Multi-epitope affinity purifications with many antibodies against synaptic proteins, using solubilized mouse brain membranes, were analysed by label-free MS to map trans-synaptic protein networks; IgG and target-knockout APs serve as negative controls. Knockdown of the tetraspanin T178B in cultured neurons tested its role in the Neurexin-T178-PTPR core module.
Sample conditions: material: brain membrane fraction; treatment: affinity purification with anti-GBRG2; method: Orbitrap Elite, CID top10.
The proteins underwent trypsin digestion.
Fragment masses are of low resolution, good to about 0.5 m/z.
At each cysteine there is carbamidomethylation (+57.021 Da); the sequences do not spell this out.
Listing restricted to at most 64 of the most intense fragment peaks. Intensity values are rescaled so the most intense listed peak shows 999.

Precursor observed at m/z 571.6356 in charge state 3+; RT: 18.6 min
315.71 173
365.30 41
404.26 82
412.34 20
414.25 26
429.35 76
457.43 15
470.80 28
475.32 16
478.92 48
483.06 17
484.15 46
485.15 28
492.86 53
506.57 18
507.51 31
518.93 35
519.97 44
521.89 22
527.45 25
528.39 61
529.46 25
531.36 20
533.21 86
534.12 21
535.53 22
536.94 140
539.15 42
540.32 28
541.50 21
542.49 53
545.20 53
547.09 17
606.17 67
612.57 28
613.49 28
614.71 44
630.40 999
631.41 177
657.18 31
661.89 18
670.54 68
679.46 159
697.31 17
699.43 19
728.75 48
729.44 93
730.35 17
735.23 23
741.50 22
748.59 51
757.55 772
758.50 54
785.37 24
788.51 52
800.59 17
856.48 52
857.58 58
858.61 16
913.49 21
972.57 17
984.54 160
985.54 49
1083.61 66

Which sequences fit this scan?
AKGVEQQDGAVPEKTR
Reliability: very high, 99%
Other possibilities: none in contention

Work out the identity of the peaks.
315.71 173 y5²⁺
365.30 41 y6²⁺
404.26 82 y3
412.34 20 ?
414.25 26 ?
429.35 76 ?
457.43 15 ?
470.80 28 ?
475.32 16 ?
478.92 48 ?
483.06 17 ?
484.15 46 ?
485.15 28 ?
492.86 53 b10²⁺
506.57 18 ?
507.51 31 ?
518.93 35 ?
519.97 44 ?
521.89 22 ?
527.45 25 ?
528.39 61 ?
529.46 25 ?
531.36 20 ?
533.21 86 y4 or b11-H2O²⁺
534.12 21 ?
535.53 22 ?
536.94 140 ?
539.15 42 ?
540.32 28 ?
541.50 21 ?
542.49 53 ?
545.20 53 ?
547.09 17 ?
606.17 67 ?
612.57 28 ?
613.49 28 ?
614.71 44 ?
630.40 999 y5
631.41 177 y5 M+1
657.18 31 ?
661.89 18 ?
670.54 68 ?
679.46 159 y12²⁺
697.31 17 ?
699.43 19 ?
728.75 48 ?
729.44 93 y6
730.35 17 y6 M+1
735.23 23 ?
741.50 22 b7
748.59 51 ?
757.55 772 y14²⁺
758.50 54 ?
785.37 24 ?
788.51 52 ?
800.59 17 ?
856.48 52 b8
857.58 58 y8
858.61 16 y8 M+1
913.49 21 b9
972.57 17 y9
984.54 160 b10
985.54 49 b10 M+1
1083.61 66 b11

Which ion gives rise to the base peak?
You are looking at y5 at m/z 630.40, which corresponds to the last 5 residues (PEKTR), charge 1+.

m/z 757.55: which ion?
Assignment for m/z 757.55: y14²⁺, i.e. the last 14 residues (GVEQQDGAVPEKTR), charge 2+.